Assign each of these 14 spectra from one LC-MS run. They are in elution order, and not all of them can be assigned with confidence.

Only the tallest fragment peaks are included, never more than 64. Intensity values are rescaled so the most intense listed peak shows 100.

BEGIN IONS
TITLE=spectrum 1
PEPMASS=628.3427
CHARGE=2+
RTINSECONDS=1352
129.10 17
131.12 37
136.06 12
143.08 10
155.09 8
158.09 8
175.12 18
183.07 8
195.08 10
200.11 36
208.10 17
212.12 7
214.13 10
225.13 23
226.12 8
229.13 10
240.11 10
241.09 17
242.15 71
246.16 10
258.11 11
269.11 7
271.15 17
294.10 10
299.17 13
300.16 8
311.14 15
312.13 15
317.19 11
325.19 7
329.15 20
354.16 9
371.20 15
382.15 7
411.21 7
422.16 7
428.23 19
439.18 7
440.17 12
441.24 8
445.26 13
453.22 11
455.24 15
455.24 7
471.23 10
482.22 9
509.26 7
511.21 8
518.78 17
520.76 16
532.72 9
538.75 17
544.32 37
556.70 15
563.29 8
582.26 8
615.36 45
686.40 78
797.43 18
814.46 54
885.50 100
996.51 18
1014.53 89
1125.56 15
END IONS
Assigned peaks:
175.12 → y1
246.16 → y2
445.26 → y4
544.32 → y5
615.36 → y6
686.40 → y7
814.46 → y8
885.50 → y9
1014.53 → y10
242.15 → b2
371.20 → b3
158.09 → y1-NH3
229.13 → y2-NH3
300.16 → y3-NH3
428.23 → y4-NH3
797.43 → y8-NH3
996.51 → y10-H2O
1125.56 → y11-NH3
563.29 → y11-NH3^2+
225.13 → b2-NH3
354.16 → b3-NH3
143.08 → int(AA)
200.11 → int(AQ)
Peptide: IQEAQAAVQAAR (very high)
PTMs: none
Calculated mass: 1254.6680 Da
Matched intensity: 60%
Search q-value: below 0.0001
Species: Corynebacterium glutamicum

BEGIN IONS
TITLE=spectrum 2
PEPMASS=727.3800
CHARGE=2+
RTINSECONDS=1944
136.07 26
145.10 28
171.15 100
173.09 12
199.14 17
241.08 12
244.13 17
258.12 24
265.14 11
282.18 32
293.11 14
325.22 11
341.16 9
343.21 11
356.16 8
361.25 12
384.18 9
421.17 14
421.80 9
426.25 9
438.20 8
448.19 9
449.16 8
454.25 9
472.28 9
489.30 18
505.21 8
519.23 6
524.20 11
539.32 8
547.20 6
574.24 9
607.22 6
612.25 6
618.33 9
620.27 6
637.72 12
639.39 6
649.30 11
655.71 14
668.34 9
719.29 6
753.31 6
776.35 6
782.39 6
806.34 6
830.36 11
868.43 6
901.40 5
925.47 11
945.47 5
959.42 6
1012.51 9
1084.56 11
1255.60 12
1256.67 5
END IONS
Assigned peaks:
489.30 → y4
868.43 → y7
925.47 → y8
1012.51 → y9
1255.60 → y12
199.14 → b2
472.28 → y4-NH3
282.18 → b3-H2O
171.15 → a2
421.17 → int(YEQ)
Peptide: VVTAASGSYEQTLK (high)
PTMs: none
Calculated mass: 1452.7460 Da
Matched intensity: 34%
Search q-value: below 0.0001
Species: Corynebacterium glutamicum

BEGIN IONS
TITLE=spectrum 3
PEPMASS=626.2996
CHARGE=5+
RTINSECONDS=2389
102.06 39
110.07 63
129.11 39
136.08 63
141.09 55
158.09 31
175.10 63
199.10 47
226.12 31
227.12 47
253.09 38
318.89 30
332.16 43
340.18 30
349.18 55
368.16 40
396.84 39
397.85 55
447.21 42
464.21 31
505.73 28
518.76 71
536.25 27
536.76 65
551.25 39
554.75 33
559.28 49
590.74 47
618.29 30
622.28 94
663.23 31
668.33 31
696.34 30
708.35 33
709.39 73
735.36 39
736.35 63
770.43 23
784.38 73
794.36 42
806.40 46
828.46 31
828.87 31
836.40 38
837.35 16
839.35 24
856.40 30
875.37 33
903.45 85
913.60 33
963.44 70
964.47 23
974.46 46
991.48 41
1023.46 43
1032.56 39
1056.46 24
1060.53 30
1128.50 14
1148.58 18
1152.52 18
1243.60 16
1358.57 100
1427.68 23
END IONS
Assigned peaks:
349.18 → y3
464.21 → y4
551.25 → y5
622.28 → y6
735.36 → y7
806.40 → y8
903.45 → y9
1128.50 → b10
1358.57 → b12
828.87 → b15^2+
158.09 → y1-NH3
332.16 → y3-NH3
991.48 → y20-H2O^2+
837.35 → b8-NH3
1152.52 → b22-H2O^2+
110.07 → H immonium
Peptide: MRAEAHTGHHDDINAPELGTAPALASDSSR (high)
PTMs: none
Calculated mass: 3126.4537 Da
Matched intensity: 28%
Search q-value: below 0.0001
Species: Corynebacterium glutamicum

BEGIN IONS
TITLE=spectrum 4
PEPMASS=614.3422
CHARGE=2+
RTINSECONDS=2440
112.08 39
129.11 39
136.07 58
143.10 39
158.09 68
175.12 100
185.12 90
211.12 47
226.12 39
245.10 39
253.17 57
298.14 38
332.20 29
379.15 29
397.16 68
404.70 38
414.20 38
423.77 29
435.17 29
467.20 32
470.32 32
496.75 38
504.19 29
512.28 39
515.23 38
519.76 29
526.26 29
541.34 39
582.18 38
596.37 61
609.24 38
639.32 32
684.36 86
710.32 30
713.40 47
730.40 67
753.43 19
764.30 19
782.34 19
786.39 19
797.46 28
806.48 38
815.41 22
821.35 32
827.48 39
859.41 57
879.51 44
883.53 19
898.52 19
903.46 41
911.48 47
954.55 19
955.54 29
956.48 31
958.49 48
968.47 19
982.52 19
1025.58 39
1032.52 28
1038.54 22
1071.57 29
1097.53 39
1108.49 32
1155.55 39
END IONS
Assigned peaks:
175.12 → y1
859.41 → y8
958.49 → y9
684.36 → b6
797.46 → b7
911.48 → b8
982.52 → b9
158.09 → y1-NH3
414.20 → y4-NH3
253.17 → b2-NH3
Peptide: LRVEDAINAAR (very high)
PTMs: none
Calculated mass: 1226.6731 Da
Matched intensity: 22%
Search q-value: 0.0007
Species: Corynebacterium glutamicum

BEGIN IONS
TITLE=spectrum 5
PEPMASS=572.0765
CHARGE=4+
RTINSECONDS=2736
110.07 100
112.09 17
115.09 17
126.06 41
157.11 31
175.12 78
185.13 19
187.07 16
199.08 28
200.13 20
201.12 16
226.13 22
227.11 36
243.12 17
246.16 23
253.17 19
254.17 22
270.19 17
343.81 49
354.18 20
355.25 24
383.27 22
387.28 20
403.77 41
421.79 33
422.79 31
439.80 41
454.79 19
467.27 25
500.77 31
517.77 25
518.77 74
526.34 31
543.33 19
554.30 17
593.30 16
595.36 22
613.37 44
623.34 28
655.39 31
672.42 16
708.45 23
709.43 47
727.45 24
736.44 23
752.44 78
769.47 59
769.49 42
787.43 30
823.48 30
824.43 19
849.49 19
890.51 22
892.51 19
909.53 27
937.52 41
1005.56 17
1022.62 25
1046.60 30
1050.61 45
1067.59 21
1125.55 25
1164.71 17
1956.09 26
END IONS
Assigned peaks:
175.12 → y1
672.42 → y5
769.47 → y6
787.43 → y13^2+
526.34 → y4-NH3
655.39 → y5-NH3
752.44 → y6-NH3
383.27 → int(ILR)
467.27 → int(PQQI)
554.30 → int(PQQIS)
595.36 → int(PEVIR)
110.07 → H immonium
112.09 → R-NH3 immonium
Peptide: ESIILRPQQISNHPEVIRR (high)
PTMs: none
Calculated mass: 2284.2764 Da
Matched intensity: 27%
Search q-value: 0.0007
Species: Corynebacterium glutamicum

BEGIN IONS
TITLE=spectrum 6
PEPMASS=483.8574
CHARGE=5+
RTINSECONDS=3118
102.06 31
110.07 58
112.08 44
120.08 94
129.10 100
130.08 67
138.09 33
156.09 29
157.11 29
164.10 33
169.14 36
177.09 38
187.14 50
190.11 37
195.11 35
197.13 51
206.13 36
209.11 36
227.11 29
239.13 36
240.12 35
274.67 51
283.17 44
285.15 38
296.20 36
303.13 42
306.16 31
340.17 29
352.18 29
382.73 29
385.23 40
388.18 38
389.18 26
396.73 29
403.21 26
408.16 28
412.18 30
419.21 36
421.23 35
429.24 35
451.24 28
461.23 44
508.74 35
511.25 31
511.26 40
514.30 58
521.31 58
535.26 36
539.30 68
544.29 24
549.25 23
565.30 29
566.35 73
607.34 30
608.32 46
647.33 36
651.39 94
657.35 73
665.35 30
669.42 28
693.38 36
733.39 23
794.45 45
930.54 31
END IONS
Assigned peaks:
461.23 → y4
657.35 → y6
693.38 → b5
396.73 → b6^2+
129.10 → y1-H2O
110.07 → H immonium
120.08 → F immonium
Peptide: KNFFRVPM[Oxidation]VNGTITHPVQGEK (low)

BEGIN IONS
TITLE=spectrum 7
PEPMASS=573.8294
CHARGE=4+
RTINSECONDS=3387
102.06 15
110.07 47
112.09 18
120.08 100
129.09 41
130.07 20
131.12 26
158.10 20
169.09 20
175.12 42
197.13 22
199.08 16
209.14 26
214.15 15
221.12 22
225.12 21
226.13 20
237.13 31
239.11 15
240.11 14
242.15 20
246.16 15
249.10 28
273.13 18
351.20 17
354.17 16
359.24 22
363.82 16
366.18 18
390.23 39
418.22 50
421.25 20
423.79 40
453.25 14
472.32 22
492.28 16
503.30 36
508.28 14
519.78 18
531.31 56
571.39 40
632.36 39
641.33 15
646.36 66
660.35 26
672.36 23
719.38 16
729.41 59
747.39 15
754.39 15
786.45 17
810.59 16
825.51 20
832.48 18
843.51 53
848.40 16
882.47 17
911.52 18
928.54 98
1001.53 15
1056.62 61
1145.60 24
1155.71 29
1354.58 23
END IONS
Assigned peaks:
175.12 → y1
421.25 → y3
492.28 → y4
646.36 → y6
928.54 → y9
1056.62 → y10
1155.71 → y11
242.15 → b2
158.10 → y1-NH3
911.52 → y9-NH3
110.07 → H immonium
112.09 → R-NH3 immonium
120.08 → F immonium
Peptide: LQQIIEFQHVKPGKGPAFVR (high)
PTMs: none
Calculated mass: 2291.2903 Da
Matched intensity: 31%
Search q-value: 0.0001
Species: Corynebacterium glutamicum

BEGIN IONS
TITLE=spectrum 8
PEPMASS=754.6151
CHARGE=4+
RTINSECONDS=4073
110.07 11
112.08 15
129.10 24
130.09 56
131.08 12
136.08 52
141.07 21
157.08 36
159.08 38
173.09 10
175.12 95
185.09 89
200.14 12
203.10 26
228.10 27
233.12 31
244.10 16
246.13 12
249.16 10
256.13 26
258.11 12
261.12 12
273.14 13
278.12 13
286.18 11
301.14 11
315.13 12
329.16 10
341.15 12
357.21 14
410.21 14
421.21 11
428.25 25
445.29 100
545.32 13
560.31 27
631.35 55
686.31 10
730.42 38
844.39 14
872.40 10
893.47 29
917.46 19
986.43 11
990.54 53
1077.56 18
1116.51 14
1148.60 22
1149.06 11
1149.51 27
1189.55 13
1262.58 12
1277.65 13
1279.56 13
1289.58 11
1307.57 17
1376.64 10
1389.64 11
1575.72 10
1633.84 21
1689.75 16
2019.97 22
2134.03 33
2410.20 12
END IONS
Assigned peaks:
175.12 → y1
445.29 → y4
560.31 → y5
631.35 → y6
730.42 → y7
893.47 → y8
990.54 → y9
1077.56 → y10
1148.60 → y11
1277.65 → y12
1633.84 → y15
917.46 → y17^2+
2019.97 → y18
2134.03 → y19
1149.06 → y20^2+
2410.20 → y21
203.10 → b2
1389.64 → y13-NH3
185.09 → b2-H2O
256.13 → b3-H2O
258.11 → int(ADA)
261.12 → int(PY)
136.08 → Y immonium
Peptide: TTASSSALYNWAEAREEASPYVADAAKR (very high)
PTMs: none
Calculated mass: 3014.4370 Da
Matched intensity: 54%
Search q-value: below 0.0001
Species: Corynebacterium glutamicum

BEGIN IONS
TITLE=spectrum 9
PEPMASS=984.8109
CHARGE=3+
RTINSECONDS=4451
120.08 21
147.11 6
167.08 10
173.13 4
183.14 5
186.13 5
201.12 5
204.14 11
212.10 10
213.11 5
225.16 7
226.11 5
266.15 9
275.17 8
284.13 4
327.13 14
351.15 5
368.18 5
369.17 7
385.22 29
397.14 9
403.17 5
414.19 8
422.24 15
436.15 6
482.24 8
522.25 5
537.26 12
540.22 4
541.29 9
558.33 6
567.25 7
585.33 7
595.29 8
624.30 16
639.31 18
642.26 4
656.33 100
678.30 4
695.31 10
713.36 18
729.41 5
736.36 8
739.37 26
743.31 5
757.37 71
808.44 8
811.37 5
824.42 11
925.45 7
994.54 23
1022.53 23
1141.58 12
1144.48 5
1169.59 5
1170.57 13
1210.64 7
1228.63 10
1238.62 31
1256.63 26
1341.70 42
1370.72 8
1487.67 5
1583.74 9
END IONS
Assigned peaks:
147.11 → y1
204.14 → y2
275.17 → y3
422.24 → y4
537.26 → y5
624.30 → y6
824.42 → y8
925.45 → y9
1170.57 → y12
1583.74 → y16
385.22 → b3
656.33 → b6
757.37 → b7
1022.53 → b10
1169.59 → b11
1256.63 → b12
678.30 → y14-NH3^2+
639.31 → b6-NH3
739.37 → b7-H2O
1238.62 → b12-H2O
1228.63 → a12
173.13 → int(SL-CO)
201.12 → int(SL)
212.10 → int(PN)
266.15 → int(PPA)
327.13 → int(PND)
120.08 → F immonium
Peptide: RLDVGDTPPAFSLPNDSGSTTSLSDFAGK (very high)
PTMs: none
Calculated mass: 2951.4149 Da
Matched intensity: 63%
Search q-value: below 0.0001
Species: Corynebacterium glutamicum

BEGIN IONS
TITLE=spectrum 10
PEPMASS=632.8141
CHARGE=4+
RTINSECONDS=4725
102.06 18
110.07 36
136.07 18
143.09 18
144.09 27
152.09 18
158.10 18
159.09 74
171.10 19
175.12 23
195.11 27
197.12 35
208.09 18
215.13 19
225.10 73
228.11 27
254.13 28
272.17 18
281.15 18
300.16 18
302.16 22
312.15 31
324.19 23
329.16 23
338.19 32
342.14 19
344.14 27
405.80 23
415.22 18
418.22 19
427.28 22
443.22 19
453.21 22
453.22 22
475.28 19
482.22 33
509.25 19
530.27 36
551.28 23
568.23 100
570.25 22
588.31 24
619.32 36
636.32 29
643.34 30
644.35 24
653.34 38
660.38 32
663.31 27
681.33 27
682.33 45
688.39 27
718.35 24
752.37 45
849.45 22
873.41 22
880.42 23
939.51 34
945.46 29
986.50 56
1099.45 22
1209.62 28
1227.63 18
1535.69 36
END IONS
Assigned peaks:
175.12 → y1
660.38 → y5
225.10 → b2
338.19 → b3
453.21 → b4
568.23 → b5
681.33 → b6
752.37 → b7
880.42 → b8
158.10 → y1-NH3
530.27 → y4-NH3
873.41 → y7-NH3
986.50 → y8-NH3
663.31 → b6-H2O
102.06 → E immonium
110.07 → H immonium
159.09 → W immonium
Peptide: SHIDDLAQLGTSTWLDDLSRER (high)
PTMs: none
Calculated mass: 2527.2303 Da
Matched intensity: 36%
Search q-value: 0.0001
Species: Corynebacterium glutamicum

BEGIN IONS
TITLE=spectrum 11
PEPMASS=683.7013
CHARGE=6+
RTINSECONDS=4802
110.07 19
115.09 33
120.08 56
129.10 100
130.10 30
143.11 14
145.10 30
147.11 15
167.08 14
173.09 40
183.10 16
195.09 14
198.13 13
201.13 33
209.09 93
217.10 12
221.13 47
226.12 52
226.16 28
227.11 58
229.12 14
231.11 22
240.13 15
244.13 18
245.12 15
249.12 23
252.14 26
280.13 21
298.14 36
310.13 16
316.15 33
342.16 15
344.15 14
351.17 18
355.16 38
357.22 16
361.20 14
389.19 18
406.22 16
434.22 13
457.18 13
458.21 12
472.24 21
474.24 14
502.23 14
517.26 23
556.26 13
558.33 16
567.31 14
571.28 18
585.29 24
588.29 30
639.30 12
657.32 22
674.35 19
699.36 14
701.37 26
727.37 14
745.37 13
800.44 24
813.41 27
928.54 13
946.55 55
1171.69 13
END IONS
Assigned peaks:
147.11 → y1
946.55 → y9
1171.69 → y11
316.15 → b3
129.10 → y1-H2O
227.11 → b2-H2O
298.14 → b3-H2O
110.07 → H immonium
120.08 → F immonium
Peptide: [Acetyl]-TTAAPQEFTAAVVEKFGHDVTVKDIDLPKPGPHQALVK (low)

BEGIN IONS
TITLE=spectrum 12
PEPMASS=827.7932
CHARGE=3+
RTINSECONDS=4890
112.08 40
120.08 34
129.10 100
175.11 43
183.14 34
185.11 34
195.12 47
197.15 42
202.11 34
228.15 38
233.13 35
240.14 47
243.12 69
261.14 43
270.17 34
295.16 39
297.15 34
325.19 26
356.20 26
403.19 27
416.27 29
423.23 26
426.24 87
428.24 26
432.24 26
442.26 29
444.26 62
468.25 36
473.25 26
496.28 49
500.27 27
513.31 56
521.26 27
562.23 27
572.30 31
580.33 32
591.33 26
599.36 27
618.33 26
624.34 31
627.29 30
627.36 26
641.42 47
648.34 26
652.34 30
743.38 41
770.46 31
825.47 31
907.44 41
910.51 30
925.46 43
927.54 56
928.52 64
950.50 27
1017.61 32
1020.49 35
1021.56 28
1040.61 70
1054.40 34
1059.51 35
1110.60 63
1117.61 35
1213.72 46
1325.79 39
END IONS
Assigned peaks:
416.27 → y3
513.31 → y4
641.42 → y5
927.54 → y8
1040.61 → y9
1325.79 → y12
496.28 → y4-NH3
910.51 → y8-NH3
426.24 → b4-H2O
Peptide: DSKLINGAIEDLTAITGQKPQLR (high)
PTMs: none
Calculated mass: 2480.3599 Da
Matched intensity: 19%
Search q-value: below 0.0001
Species: Corynebacterium glutamicum

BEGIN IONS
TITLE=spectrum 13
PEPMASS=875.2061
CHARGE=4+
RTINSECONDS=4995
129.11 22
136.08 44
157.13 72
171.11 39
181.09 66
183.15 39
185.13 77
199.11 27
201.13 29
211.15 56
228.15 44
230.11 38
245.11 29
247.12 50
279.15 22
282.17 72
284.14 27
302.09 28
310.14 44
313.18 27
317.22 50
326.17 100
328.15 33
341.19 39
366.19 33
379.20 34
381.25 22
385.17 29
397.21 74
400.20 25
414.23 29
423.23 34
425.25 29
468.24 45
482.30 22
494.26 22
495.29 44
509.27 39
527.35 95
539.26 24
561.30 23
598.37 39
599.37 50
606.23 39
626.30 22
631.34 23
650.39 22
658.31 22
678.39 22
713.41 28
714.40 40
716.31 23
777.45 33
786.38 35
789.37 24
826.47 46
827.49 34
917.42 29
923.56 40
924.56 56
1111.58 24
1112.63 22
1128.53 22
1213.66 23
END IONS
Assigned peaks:
317.22 → y3
527.35 → y5
713.41 → y7
923.56 → y9
185.13 → b2
495.29 → b6-H2O
136.08 → Y immonium
Peptide: IAVGATIKDLQDEGMIPTEYDGGSLPLDAPIAVK (low)

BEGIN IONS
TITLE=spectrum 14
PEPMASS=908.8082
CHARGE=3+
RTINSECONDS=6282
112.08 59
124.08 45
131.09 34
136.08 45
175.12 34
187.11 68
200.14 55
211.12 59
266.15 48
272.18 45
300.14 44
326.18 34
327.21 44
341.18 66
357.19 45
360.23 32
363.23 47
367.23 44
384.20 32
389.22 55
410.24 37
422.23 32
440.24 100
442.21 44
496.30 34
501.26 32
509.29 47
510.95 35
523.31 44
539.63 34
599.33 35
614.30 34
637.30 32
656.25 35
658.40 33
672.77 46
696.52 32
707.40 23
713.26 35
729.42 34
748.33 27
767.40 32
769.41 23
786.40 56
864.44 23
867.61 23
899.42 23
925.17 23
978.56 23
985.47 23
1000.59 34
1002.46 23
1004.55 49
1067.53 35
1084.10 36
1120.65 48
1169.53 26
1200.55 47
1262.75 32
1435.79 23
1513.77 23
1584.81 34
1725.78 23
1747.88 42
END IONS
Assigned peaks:
175.12 → y1
440.24 → y3
769.41 → y6
985.47 → y8
422.23 → y3-H2O
1067.53 → y9-NH3
Peptide: NLEALVSATLEASLLDVSELTDHQR (low)

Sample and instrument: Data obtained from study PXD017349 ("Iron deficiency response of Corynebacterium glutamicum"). Sample from Corynebacterium glutamicum ATCC 13032. Peptides were generated by digestion with trypsin. The experiment used TripleTOF 6600 as its mass spectrometer.